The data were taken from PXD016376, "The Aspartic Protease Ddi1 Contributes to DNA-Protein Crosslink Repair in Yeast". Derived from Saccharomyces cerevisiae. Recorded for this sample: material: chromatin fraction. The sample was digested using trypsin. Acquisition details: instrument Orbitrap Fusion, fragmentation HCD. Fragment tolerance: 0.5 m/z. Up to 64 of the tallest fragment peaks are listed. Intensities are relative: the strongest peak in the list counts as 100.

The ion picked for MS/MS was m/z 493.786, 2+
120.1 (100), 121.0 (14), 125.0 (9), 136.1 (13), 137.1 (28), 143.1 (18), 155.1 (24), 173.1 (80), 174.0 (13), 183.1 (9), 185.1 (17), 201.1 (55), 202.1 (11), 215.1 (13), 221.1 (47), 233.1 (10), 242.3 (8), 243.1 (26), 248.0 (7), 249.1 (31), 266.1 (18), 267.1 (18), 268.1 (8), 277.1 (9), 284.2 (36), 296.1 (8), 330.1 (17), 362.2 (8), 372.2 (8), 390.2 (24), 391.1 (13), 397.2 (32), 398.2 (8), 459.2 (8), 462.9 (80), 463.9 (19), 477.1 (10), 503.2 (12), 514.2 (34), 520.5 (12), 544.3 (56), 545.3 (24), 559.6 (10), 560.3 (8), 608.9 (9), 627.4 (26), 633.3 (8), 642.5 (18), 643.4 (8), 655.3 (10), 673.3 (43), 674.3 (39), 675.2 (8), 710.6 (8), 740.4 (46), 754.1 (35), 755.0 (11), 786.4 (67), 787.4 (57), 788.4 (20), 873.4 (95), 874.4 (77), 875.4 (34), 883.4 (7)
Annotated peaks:
mz,ion
155.1,y1 +K[Label:13C(6)15N(2)]
284.2,y2 +E
397.2,y3 +L
544.3,y4 +F
673.3,y5 +E
786.4,y6 +L
873.4,y7 +S
201.1,b2 +LS
137.1,y1-H2O
266.1,y2-H2O
655.3,y5-H2O
183.1,b2-H2O
296.1,b3-H2O
173.1,a2
120.1,imm(F)
398.2,y3 13C
545.3,y4 13C
Candidate peptides: {"LSLEFLEK[Label:13C(6)15N(2)]": "99%"}
Modifications: a heavy SILAC label on K8; Molecular formula: C40[13C]6H75N7[15N]2O14; Calculated mass: 985.5575 Da; Cleavages seen: 7 of 7; Species: Saccharomyces cerevisiae; Precursor neutral mass: 985.557 Da; Order taken from the database: none